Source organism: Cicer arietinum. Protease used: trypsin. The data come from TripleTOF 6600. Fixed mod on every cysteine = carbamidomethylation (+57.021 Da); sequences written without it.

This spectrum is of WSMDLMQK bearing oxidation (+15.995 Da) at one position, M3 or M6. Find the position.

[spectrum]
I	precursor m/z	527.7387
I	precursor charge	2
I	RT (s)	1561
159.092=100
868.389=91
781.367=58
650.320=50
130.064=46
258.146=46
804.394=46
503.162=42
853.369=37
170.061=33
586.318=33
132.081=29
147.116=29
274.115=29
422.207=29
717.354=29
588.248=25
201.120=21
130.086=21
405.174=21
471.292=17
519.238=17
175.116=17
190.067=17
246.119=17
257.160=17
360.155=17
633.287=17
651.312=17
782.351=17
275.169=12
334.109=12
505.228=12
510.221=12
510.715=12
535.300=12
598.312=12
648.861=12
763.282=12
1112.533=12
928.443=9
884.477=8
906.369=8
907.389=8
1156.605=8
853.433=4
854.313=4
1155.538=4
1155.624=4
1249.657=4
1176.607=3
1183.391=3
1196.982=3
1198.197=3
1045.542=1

The site is M6: WSMDLM(ox)QK. Ion(s) y3 at 422.207, y4 at 535.300 and y5 at 650.320: match for M6, no match for M3.

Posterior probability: 99%
Peak assignments: [(275.17, "y2"), (422.21, "y3"), (535.30, "y4"), (650.32, "y5"), (781.37, "y6"), (868.39, "y7"), (274.12, "b2"), (130.09, "y1-NH3"), (257.16, "y2-H2O"), (258.15, "y2-NH3"), (405.17, "y3-NH3"), (471.29, "y4-CH4SO"), (586.32, "y5-CH4SO"), (633.29, "y5-NH3"), (804.39, "y7-CH4SO"), (246.12, "a2"), (334.11, "internal SMD"), (159.09, "imm. W")]